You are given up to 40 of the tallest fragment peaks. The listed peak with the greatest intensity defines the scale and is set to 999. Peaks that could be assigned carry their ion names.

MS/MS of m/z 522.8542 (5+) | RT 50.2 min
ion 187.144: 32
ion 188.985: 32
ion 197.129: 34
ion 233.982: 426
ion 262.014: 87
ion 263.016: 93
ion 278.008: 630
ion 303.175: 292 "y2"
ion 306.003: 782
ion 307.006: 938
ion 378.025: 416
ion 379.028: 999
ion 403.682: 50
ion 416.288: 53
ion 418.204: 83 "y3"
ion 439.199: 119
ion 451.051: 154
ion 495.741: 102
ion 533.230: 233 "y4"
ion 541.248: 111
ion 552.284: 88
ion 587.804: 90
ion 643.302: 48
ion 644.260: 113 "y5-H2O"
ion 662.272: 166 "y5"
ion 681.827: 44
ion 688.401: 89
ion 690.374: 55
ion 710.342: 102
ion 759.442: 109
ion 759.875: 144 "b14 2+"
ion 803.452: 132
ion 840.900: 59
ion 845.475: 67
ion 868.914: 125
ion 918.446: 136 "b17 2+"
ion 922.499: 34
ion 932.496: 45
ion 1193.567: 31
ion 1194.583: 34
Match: VGGSSVDLHRFHPEPYGLEDDQR - 0.90
Modified residues: none | Chemical formula: C113H168N34O38 | Share of listed intensity explained: 16% | Bonds covered: 6 of 22 | Order not fixed by the main ion series: V1-E14, P15-G17, Q22-R23

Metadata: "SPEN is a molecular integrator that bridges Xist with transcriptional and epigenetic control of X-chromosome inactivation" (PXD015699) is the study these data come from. The sample is from Mus musculus. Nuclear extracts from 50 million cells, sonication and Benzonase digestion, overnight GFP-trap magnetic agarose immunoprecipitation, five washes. Recorded for this sample: material: nuclear extract; extract: GFP-trap immunoprecipitate. Proteins were subjected to digestion with trypsin. Which instrument and fragmentation? Q Exactive HF-X and HCD.